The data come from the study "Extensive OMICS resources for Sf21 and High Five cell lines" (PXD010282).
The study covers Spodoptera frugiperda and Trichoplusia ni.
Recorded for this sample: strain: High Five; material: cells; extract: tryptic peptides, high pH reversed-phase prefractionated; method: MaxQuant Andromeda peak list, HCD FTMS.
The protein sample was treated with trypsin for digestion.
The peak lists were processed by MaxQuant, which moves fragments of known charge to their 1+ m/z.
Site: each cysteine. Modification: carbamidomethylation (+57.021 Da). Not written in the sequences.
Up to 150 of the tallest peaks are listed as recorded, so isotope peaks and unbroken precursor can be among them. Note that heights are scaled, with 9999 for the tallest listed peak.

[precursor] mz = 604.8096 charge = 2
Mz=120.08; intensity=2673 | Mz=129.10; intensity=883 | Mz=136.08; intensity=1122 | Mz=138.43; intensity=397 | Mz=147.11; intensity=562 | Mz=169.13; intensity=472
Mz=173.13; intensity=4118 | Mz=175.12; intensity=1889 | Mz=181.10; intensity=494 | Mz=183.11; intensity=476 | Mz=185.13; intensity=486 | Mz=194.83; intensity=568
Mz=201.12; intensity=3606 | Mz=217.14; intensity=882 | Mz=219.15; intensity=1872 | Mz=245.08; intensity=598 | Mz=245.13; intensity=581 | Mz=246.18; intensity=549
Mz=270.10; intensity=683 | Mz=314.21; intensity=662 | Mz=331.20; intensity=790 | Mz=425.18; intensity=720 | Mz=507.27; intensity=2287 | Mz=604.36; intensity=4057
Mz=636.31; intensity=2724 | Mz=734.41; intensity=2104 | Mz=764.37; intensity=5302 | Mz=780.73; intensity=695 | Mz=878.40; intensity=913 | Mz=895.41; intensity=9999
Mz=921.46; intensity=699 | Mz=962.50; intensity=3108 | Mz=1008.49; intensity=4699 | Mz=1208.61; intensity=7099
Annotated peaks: y7 895.41; p 1208.61; y6 764.37; y8 1008.49; a2 173.13; b2 201.12; y5 636.31; imm F 120.08; y4 507.27; y1 175.12; int. IM-CO 217.14; b3 314.21; int. IM 245.13; b2-H2O 183.11
Call: SLIMQEFANR
Reliability: 0.99
PTMs: none | Calculated monoisotopic mass: 1207.6019 Da | Error: +2.2 ppm | Explained intensity: 68% | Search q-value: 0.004 | Observed mass: 1207.605 Da | Residues the ladder does not order: S1-L2, F7-N9